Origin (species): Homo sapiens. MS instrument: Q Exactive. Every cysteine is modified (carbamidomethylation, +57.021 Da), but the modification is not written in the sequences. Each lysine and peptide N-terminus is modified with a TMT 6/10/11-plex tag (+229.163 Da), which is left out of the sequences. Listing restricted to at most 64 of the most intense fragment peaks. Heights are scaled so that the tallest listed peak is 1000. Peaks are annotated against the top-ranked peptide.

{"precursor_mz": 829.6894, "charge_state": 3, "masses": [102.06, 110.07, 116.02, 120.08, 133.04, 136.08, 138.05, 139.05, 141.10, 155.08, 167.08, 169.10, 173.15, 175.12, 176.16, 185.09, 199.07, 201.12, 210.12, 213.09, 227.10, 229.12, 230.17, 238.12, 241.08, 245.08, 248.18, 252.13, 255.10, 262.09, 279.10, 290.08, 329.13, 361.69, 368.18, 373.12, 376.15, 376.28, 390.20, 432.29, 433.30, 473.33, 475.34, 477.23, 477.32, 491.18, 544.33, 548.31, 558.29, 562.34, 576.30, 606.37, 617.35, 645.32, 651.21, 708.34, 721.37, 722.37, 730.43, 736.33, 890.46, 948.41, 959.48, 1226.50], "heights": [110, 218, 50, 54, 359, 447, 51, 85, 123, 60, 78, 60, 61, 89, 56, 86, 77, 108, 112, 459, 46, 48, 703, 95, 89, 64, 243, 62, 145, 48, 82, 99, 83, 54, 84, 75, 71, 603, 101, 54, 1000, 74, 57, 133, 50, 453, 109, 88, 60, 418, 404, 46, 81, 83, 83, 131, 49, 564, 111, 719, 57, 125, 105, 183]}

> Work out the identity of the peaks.
376.28 is y1 +K | 433.30 is y2 +G | 562.34 is y3 +E | 722.37 is y4 +C | 361.69 is y4++ | 390.20 is b1 +C | 477.23 is b2 +S | 576.30 is b3 +V | 736.33 is b4 +C | 948.41 is b6 +PD | 1226.50 is b8 +YD | 544.33 is y3-H2O | 890.46 is y6-H3PO4 | 558.29 is b3-H2O | 548.31 is a3 | 708.34 is a4 | 185.09 is internal-PD-CO | 201.12 is internal-DL-CO | 213.09 is internal-PD | 229.12 is internal-DL | 262.09 is internal-CE-CO | 279.10 is internal-DY | 290.08 is internal-CE | 373.12 is internal-CPD | 376.15 is internal-PDY | 491.18 is internal-PDYD | 102.06 is imm(E) | 133.04 is imm(C(cam)) | 136.08 is imm(Y) | 230.17 is tag ion

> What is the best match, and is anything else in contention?
CSVCPDYDLCS[Phospho]VCEGK
Assignment confidence: 0.99